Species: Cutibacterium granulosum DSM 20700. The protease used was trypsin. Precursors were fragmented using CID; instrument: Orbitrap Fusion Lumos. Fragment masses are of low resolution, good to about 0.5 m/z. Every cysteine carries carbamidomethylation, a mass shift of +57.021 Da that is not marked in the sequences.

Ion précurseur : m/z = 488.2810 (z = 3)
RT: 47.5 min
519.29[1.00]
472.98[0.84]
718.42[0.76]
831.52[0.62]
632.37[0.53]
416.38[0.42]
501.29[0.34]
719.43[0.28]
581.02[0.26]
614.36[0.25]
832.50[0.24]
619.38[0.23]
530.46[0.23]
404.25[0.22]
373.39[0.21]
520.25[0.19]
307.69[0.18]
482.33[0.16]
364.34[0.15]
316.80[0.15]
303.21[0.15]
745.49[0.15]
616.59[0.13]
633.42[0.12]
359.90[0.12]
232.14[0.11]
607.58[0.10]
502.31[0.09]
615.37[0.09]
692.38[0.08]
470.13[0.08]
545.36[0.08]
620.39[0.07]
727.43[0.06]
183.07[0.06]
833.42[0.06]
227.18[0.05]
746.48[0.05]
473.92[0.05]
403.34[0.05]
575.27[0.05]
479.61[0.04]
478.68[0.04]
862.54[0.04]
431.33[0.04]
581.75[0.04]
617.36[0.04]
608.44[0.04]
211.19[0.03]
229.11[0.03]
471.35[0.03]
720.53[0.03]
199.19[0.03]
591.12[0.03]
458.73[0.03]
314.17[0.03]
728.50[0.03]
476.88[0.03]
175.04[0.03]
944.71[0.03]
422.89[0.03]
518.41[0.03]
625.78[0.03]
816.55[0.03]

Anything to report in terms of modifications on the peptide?
No, there is none to report.

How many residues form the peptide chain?
The peptide has 13 residues.

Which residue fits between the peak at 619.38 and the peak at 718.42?
A difference of 99.04 is observed; it matches valine (V), residue mass 99.07.

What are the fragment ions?
232.14: y2
303.21: y3
307.69: y6-H2O++
316.80: y6++
359.90: b6++
364.34: y7-H2O++
373.39: y7++
404.25: y4
416.38: b7++
422.89: y8++
472.98: b8++
482.33: precursor-H2O+++
501.29: y5-H2O
519.29: y5
530.46: b9++
581.02: b10++
607.58: b11-H2O++
614.36: y6-H2O
615.37: y6-H2O M+1
616.59: b11++
619.38: b5
620.39: b5 M+1
632.37: y6
633.42: y6 M+1
718.42: b6
719.43: b6 M+1
727.43: y7-H2O
728.50: y7-H2O M+1
745.49: y7
746.48: y7 M+1
831.52: b7
832.50: b7 M+1
944.71: b8

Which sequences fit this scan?
KLYDVVIIDTAGR
Probability: 99%

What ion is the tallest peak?
The peak at m/z 519.29 is the ion y5, which here means the last 5 residues (DTAGR), charge 1+.